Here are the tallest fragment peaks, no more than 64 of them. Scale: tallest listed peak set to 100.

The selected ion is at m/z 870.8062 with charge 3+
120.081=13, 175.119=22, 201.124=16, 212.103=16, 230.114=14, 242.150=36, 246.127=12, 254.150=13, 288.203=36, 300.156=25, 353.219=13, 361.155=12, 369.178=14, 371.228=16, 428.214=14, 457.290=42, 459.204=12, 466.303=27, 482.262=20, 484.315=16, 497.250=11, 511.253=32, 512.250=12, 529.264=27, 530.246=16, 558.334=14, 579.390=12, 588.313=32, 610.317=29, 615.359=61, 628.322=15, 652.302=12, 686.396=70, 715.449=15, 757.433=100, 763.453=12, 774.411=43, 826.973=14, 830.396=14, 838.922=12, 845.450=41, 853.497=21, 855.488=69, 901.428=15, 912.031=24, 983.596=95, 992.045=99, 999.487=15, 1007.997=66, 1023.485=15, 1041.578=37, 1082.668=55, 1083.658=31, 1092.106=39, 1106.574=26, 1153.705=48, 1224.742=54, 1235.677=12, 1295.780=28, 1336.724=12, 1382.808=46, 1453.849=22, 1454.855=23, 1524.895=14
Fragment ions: 175.119 -> y1 +R, 457.290 -> y4 +PGK, 558.334 -> y5 +T, 615.359 -> y6 +G, 686.396 -> y7 +A, 757.433 -> y8 +A, 983.596 -> y10 +LL, 1082.668 -> y11 +V, 1153.705 -> y12 +A, 1224.742 -> y13 +A, 1295.780 -> y14 +A, 1382.808 -> y15 +S, 1453.849 -> y16 +A, 1524.895 -> y17 +A, 826.973 -> y18 2+ +Q, 855.488 -> y19 2+ +G, 912.031 -> y20 2+ +L, 992.045 -> y21 2+ +C[Carbamidomethyl], 1041.578 -> y22 2+ +V, 1092.106 -> y23 2+ +T, 300.156 -> b3 +ADI, 428.214 -> b4 +Q, 529.264 -> b5 +T, 853.497 -> y9-NH3, 511.253 -> b5-H2O, 610.317 -> b6-H2O, 201.124 -> int(TV), 212.103 -> int(QT-H2O), 230.114 -> int(QT), 242.150 -> int(IQ), 361.155 -> int(TVC[Carbamidomethyl]), 459.204 -> int(C[Carbamidomethyl]LGQ), 1454.855 -> y16 13C
Peptide: ADIQTVC[Carbamidomethyl]LGQAASAAAVLLAAGTPGKR
Conf.: secure
Next best: none found
Modified residues: carbamidomethylation on C7
Molecular formula: C111H192N34O36S
Calculated monoisotopic mass: 2609.3959 Da
Organism: Mycobacterium tuberculosis
Precursor neutral mass: 2609.397 Da

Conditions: Derived from Mycobacterium tuberculosis H37Rv. The sample was digested using trypsin. Data were collected on Orbitrap Eclipse.